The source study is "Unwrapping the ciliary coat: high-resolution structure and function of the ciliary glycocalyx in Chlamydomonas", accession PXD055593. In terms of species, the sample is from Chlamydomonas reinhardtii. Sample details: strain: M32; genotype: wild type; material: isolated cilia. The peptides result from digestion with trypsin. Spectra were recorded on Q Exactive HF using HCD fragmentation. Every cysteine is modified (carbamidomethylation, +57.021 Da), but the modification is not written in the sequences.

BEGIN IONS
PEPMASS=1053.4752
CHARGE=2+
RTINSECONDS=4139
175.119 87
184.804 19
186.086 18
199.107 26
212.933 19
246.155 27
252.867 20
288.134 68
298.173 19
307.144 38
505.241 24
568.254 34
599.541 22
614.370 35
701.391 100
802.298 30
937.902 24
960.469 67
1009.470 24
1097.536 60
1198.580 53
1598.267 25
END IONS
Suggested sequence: YGTDGTQNATHGSDSPISAAR (prob. 90%)
Elemental formula: C85H132N28O35 | Mass error: -2.4 ppm | Matched intensity: 56% | Bonds covered: 7 of 20 | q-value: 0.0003 | Peptide ends: one end was not made by the enzyme | Order taken from the database: Y1-A9, G12-D14, P16-A19
Marked peaks:
y1 175.119
y2 246.155
y6 614.370
y7 701.391
y10 960.469
y11 1097.536
y12 1198.580
int NA 186.086
int SPI 298.173